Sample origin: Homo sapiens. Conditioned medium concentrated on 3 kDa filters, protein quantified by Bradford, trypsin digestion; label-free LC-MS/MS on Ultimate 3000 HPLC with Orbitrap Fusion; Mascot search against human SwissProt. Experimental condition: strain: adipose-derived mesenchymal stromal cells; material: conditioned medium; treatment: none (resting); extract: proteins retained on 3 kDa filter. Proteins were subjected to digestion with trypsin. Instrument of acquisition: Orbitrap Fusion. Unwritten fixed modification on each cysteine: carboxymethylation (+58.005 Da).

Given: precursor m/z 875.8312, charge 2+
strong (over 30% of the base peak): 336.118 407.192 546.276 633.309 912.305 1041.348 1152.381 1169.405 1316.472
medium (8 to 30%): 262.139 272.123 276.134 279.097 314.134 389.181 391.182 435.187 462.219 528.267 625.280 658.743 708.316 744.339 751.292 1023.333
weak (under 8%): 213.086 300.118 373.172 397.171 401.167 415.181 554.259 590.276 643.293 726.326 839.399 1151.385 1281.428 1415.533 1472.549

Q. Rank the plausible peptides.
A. YN[Deamidated]GVFQECCQAEDK
Confidence: probable, 95%

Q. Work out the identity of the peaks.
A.
y(2) 262.139
internal N[Deamidated]GV 272.123
internal FQ 276.134
b(2) 279.097
b(3) 336.118
y(3)-H2O 373.172
y(3) 391.182
a(4) 407.192
b(4) 435.187
y(4) 462.219
y(5) 590.276
y(10)^2 658.743
y(6) 751.292
y(7) 912.305
y(8)-H2O 1023.333
y(8) 1041.348
y(9)-H2O 1151.385
y(9)-NH3 1152.381
y(9) 1169.405
y(10) 1316.472
y(11) 1415.533